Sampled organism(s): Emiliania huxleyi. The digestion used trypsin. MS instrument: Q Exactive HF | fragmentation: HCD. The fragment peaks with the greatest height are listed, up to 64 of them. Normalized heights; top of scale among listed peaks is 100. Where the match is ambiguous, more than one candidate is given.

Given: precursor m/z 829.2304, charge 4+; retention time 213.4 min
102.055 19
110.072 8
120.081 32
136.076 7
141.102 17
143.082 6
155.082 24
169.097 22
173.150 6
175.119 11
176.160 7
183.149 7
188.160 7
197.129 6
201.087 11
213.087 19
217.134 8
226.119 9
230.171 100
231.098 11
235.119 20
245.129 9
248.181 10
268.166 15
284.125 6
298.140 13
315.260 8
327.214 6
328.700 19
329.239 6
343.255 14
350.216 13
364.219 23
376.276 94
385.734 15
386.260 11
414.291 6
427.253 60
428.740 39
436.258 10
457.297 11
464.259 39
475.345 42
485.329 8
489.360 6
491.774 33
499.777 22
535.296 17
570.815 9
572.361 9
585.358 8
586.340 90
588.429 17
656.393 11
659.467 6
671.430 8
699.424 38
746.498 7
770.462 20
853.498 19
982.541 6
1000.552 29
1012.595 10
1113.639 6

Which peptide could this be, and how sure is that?
[TMT6plex]-VGAEIATELLPAESPDK[TMT6plex]GM[Oxidation]IASAIVK[TMT6plex] (confidence 99%)

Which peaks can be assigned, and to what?
102.055 (imm(E)), 230.171 (cleaved tag), 298.140 (int(PAE)), 329.239 (b_1+), 376.276 (y_1+), 386.260 (b_2+), 457.297 (b_3+), 475.345 (y_2+), 586.340 (b_4+), 588.429 (y_3+), 659.467 (y_4+), 671.430 (a_5+), 699.424 (b_5+), 746.498 (y_5+), 770.462 (b_6+), 853.498 (b_7-H2O+), 982.541 (b_8-H2O+), 1000.552 (b_8+), 1113.639 (b_9+)